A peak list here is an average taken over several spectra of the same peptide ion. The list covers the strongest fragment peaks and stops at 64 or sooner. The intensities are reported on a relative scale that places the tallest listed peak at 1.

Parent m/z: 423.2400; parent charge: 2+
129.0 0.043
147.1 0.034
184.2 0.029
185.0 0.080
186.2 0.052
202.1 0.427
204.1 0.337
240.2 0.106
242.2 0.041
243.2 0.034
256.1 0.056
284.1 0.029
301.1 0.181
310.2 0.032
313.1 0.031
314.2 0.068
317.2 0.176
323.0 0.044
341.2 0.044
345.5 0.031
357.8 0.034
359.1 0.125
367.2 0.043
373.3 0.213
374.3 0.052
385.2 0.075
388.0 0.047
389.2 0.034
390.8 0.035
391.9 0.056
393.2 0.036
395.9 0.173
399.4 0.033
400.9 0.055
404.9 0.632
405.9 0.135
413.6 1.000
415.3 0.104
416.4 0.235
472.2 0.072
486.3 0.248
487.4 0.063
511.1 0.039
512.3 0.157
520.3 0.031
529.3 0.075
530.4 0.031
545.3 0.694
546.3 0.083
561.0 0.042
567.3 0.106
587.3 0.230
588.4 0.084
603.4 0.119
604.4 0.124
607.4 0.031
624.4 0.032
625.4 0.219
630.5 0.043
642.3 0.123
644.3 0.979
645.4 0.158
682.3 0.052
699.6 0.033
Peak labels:
- 147.1: y1 +K
- 204.1: y2 +G
- 317.2: y3 +I
- 416.4: y4 +V
- 545.3: y5 +E
- 644.3: y6 +V
- 202.1: b2 +SN
- 301.1: b3 +V
- 529.3: b5 +EV
- 642.3: b6 +I
- 185.0: b2-NH3
- 284.1: b3-NH3
- 512.3: b5-NH3
- 624.4: b6-H2O
- 682.3: b7-NH3
- 530.4: b5+i
- 546.3: y5+i
- 645.4: y6+i
Matches:
- SNVEVIGK (0.99)
Modifications: none; Formula: C36H64N10O13; Explained intensity: 44%; Bond coverage: 6 of 7; Source protein: U3 small nucleolar ribonucleoprotein protein mpp10 (mpp10, O13910); Residues whose order the peaks leave open: S1-N2

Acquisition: The specimen is from Schizosaccharomyces pombe. The data were collected using CID fragmentation. Fragment m/z values are accurate only to about 0.5.